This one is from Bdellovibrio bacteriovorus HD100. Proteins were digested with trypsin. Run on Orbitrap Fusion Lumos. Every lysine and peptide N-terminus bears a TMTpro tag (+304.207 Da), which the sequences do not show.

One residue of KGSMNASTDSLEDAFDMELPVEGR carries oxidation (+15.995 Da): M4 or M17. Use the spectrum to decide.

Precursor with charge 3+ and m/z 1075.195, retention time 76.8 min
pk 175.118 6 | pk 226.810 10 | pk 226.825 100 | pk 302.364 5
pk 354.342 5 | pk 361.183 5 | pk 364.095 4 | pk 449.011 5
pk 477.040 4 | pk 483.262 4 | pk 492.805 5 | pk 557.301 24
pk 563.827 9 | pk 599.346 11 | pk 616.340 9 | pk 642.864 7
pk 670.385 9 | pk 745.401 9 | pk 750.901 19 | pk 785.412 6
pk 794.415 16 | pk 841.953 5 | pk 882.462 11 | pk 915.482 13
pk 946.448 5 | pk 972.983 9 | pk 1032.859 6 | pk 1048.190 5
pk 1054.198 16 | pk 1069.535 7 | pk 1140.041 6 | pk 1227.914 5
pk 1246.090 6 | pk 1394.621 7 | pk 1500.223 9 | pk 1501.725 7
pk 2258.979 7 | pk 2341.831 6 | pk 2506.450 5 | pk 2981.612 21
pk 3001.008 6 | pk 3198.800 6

Modification at M17 explains b9++ at 750.901, b10++ at 794.415 and b12++ at 915.482; modification at M4 does not. Modified at M17: KGSMNASTDSLEDAFDM[Oxidation]ELPVEGR.

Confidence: 99%
Annotation: 175.118 y1 +R, 361.183 y3 +EG, 557.301 y5 +PV, 670.385 y6 +L, 1394.621 y12, 563.827 b5++, 599.346 b6++ +A, 642.864 b7++ +S, 750.901 b9++ +TD, 794.415 b10++ +S, 915.482 b12++ +LE, 972.983 b13++ +D, 882.462 y8-CH4SO, 785.412 b10-H2O++, 841.953 b11-H2O++